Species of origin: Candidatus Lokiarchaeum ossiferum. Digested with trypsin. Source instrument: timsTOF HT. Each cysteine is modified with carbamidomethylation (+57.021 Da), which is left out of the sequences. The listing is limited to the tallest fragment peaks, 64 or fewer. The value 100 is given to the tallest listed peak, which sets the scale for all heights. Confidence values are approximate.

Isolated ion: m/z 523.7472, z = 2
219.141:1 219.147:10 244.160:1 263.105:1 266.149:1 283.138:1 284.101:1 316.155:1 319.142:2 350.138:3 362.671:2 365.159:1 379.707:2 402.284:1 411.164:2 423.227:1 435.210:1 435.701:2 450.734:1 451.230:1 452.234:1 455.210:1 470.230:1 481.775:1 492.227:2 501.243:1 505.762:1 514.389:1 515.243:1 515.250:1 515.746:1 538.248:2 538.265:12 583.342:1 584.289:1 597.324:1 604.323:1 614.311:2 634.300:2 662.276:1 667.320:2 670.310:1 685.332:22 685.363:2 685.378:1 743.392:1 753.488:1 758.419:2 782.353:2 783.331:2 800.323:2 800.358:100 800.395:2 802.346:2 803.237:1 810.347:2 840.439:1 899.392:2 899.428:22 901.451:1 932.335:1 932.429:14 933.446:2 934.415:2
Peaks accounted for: y3 +FER = 451.230, y4 +S = 538.265, y5 +F = 685.332, y6 +D = 800.358, y7 +V = 899.428, y5-18 = 667.320, y6-18 = 782.353, y6-17 = 783.331, a2 = 219.147, prec-17(2+) = 515.243, internal DF = 263.105, internal DFS = 350.138
Proposed peptides:
#1 FVDFSFER, 99%
PTMs: none; Elemental formula: C50H67N11O14; Bonds covered: 5 of 7; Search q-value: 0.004; Organism: Candidatus Lokiarchaeum; Stretches of unproven order: F6-R8